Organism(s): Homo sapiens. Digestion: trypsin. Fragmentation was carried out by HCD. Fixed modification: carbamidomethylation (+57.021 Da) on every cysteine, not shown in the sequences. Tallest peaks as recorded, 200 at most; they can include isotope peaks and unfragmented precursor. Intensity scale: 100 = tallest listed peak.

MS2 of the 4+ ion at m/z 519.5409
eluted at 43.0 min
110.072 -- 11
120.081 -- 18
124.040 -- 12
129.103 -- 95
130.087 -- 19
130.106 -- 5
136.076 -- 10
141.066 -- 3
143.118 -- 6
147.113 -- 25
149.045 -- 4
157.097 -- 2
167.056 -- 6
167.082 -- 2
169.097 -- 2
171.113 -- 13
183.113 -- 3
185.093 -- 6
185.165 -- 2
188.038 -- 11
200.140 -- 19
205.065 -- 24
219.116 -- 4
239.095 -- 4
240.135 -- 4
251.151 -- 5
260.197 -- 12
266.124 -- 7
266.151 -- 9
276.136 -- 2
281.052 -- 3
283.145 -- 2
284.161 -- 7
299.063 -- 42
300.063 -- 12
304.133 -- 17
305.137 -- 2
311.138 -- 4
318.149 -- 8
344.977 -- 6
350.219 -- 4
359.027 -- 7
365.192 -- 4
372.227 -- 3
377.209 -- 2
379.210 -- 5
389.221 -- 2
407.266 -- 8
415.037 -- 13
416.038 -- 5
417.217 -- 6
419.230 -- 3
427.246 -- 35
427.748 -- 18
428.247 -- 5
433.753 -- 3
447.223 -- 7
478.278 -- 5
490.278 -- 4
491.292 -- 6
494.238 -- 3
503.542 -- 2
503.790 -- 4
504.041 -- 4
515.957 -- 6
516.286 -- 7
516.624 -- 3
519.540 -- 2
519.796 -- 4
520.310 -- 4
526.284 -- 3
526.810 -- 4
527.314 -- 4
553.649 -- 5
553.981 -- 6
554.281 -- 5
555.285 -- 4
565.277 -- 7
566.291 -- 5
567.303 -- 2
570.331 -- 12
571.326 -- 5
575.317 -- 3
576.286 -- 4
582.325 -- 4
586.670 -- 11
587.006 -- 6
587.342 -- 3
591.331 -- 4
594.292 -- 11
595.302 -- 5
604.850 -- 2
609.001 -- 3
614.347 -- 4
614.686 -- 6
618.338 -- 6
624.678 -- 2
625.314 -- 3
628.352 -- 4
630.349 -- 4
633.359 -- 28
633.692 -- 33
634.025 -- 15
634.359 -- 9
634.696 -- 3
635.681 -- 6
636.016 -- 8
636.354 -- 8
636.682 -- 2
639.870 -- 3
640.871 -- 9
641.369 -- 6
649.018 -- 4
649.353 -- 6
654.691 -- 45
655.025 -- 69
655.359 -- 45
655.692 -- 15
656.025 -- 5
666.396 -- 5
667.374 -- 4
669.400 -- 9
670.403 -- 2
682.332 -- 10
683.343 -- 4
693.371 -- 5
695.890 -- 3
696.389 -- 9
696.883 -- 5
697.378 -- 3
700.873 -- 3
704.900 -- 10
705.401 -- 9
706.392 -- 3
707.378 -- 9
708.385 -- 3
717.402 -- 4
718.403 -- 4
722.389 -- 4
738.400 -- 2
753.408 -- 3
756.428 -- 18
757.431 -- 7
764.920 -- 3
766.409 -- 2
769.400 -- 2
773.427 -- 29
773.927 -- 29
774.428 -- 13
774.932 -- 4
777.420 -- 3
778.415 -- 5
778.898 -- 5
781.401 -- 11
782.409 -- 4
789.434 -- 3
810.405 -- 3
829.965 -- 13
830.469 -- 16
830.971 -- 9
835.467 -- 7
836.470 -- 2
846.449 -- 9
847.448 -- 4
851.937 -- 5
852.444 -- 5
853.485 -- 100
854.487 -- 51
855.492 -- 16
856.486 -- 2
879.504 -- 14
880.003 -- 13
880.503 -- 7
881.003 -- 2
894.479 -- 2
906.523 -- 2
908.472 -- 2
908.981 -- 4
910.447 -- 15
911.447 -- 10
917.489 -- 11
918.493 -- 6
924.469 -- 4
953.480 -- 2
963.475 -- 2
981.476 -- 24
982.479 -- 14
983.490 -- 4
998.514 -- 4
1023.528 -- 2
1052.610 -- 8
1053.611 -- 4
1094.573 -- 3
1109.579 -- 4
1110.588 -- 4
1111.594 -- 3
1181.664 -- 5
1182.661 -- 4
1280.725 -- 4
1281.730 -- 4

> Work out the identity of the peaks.
110.07 [imm H], 120.08 [imm F], 129.10 [y1-18], 130.09 [y1-17], 130.11 [y1-18 13C], 136.08 [imm Y], 143.12 [a2], 147.11 [y1], 157.10 [internal PS-28], 167.08 [internal PS-18], 171.11 [b2], 185.09 [internal PS], 200.14 [internal AK], 205.07 [internal GM(ox)], 251.15 [internal IH], 260.20 [y2], 266.12 [internal HQ], 266.15 [internal PSV-18], 283.15 [internal YF-28], 284.16 [internal PSV], 304.13 [internal GM(ox)V], 305.14 [internal GM(ox)V 13C], 311.14 [internal YF], 318.15 [b3], 350.22 [internal VIH], 365.19 [internal HQV], 379.21 [internal IHQ], 389.22 [a4], 407.27 [y3], 417.22 [b4], 427.25 [y7(2+)], 427.75 [y7(2+) 13C], 428.25 [y7(2+) 13C2], 447.22 [internal PSVY], 478.28 [internal VIHQ], 491.29 [y8(2+)], 494.24 [internal HQVE], 503.54 [p-64(4+)], 503.79 [p-64(4+) 13C], 504.04 [p-64(4+) 13C2], 515.96 [y13(3+)], 519.54 [p(4+)], 519.80 [p(4+) 13C], 526.81 [y9(2+)], 527.31 [y9(2+) 13C], 553.65 [y14(3+)], 553.98 [y14(3+) 13C], 570.33 [y4], 582.33 [y10-18(2+)], 586.67 [y15(3+)], 587.01 [y15(3+) 13C], 587.34 [y15(3+) 13C2], 591.33 [y10(2+)], 594.29 [internal PSVYF], 635.68 [y16(3+)], 636.02 [y16(3+) 13C], 636.35 [y16(3+) 13C2], 636.68 [y16(3+) 13C3], 640.87 [y11(2+)], 641.37 [y11(2+) 13C], 654.69 [y17(3+)], 655.03 [y17(3+) 13C], 655.36 [y17(3+) 13C2], 655.69 [y17(3+) 13C3], 669.40 [y5], 670.40 [y5 13C], 695.89 [y12-18(2+)], 696.39 [y12-17(2+)], 704.90 [y12(2+)], 705.40 [y12(2+) 13C], 707.38 [internal PSVYFI], 708.39 [internal PSVYFI 13C], 753.41 [b14(2+)], 756.43 [y6], 757.43 [y6 13C], 764.92 [y13-17(2+)], 773.43 [y13(2+)], 773.93 [y13(2+) 13C], 774.43 [y13(2+) 13C2], 774.93 [y13(2+) 13C3], 829.97 [y14(2+)], 830.47 [y14(2+) 13C], 830.97 [y14(2+) 13C2], 835.47 [y7-18], 836.47 [y7-18 13C], 853.49 [y7], 854.49 [y7 13C], 855.49 [y7 13C2], 879.50 [y15(2+)], 880.00 [y15(2+) 13C], 880.50 [y15(2+) 13C2], 881.00 [y15(2+) 13C3], 894.48 [b8], 908.47 [b16(2+)], 1023.53 [b9], 1052.61 [y9], 1053.61 [y9 13C], 1094.57 [b10], 1181.66 [y10], 1182.66 [y10 13C], 1280.73 [y11], 1281.73 [y11 13C]

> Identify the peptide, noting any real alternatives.
1. IGM(ox)VIHQVEAKPSVYFIK, 0.99

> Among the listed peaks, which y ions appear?
y1, y2, y3, y4, y5, y6, y7, y8, y9, y10, y11, y12, y13, y14, y15, y16 and y17.

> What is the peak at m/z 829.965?
Identity of m/z 829.965: y14(2+) - the last 14 residues (IHQVEAKPSVYFIK), charge 2+.

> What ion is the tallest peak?
At m/z 853.485: y7, corresponding to the last 7 residues (PSVYFIK), charge 1+.